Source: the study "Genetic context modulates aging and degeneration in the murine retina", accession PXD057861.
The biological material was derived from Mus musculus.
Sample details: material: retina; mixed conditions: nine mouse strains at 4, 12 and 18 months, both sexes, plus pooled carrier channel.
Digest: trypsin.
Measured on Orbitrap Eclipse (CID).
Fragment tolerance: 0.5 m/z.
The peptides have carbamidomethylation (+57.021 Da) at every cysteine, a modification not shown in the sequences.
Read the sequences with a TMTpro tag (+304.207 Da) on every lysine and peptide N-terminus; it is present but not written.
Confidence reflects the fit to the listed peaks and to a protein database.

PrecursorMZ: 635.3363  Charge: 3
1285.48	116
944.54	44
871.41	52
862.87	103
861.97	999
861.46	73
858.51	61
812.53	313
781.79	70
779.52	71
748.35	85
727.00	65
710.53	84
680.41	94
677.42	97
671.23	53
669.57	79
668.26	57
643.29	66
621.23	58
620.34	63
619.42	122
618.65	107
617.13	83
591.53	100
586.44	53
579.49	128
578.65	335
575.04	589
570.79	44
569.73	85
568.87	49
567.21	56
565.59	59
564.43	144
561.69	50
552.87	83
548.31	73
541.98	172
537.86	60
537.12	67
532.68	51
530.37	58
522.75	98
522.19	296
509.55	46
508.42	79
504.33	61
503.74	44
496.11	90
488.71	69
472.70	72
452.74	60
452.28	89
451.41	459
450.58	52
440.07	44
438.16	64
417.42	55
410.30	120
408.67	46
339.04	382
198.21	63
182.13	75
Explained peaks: 182.13 y1, 504.33 y4-H2O, 522.75 b6^2, 569.73 b7-H2O^2, 578.65 b7^2, 619.42 y5, 620.34 y5 iso1, 643.29 b8^2, 748.35 y6, 812.53 b11^2, 861.46 y7, 861.97 b12^2, 944.54 b5, 1285.48 b8
ID: FCGFQVLEPQLVY, strong
Mods: only the fixed ones | Chemical formula: C84[13C]7H135N17[15N]2O23S | Calculated monoisotopic mass: 1902.9874 Da | Error: -0.2 ppm | Intensity explained: 33% | From protein: NAD(P)H dehydrogenase [quinone] 1 (Nqo1, Q64669) | Location: 179-191 | Order taken from the database: F1-Q5, P9-L11